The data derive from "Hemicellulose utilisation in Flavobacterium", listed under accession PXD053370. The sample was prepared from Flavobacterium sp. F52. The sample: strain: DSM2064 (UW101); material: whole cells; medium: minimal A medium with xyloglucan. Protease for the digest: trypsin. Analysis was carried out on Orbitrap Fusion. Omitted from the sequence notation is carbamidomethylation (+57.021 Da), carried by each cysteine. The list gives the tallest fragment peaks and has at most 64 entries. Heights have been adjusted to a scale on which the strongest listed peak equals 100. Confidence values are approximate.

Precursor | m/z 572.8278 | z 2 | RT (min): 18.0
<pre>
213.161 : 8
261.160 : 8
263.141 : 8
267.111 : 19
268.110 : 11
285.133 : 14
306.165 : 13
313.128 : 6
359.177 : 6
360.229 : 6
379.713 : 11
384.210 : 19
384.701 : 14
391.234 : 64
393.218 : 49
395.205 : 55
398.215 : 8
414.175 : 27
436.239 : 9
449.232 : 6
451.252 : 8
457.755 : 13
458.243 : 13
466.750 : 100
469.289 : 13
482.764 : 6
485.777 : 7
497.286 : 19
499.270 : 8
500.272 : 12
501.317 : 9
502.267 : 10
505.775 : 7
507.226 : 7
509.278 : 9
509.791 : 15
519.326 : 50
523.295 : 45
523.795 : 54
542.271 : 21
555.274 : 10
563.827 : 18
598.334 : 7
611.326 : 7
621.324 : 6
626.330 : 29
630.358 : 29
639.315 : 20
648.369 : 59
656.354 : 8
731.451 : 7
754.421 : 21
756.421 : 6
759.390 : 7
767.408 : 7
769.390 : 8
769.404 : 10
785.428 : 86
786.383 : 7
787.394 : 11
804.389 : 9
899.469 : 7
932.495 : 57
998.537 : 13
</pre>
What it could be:
- VLFHEKPFK - 99%
Formula: C57H85N13O12; Monoisotopic mass: 1143.6441 Da; Precursor error: -2.6 ppm; Intensity explained: 76%; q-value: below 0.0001; Stretches of unproven order: P7-F8
Peaks accounted for:
| m/z | ion |
|---|---|
| 391.234 | y3 +PFK |
| 519.326 | y4 +K |
| 648.369 | y5 +E |
| 785.428 | y6 +H |
| 393.218 | y6(2+) |
| 932.495 | y7 +F |
| 466.750 | y7(2+) |
| 523.295 | y8(2+) +L |
| 213.161 | b2 +VL |
| 360.229 | b3 +F |
| 497.286 | b4 +H |
| 626.330 | b5 +E |
| 754.421 | b6 +K |
| 998.537 | b8 +PF |
| 501.317 | y4-H2O |
| 630.358 | y5-H2O |
| 767.408 | y6-H2O |
| 384.210 | y6-H2O(2+) |
| 384.701 | y6-NH3(2+) |
| 458.243 | y7-NH3(2+) |
| 469.289 | a4 |
| 598.334 | a5 |
| 563.827 | precursor-H2O(2+) |
| 261.160 | LF internal |
| 285.133 | FH internal |
| 395.205 | HEK internal |
| 398.215 | LFH internal |
| 414.175 | FHE internal |
| 502.267 | EKPF internal |
| 542.271 | FHEK internal |
| 523.795 | y8(2+) M+1 |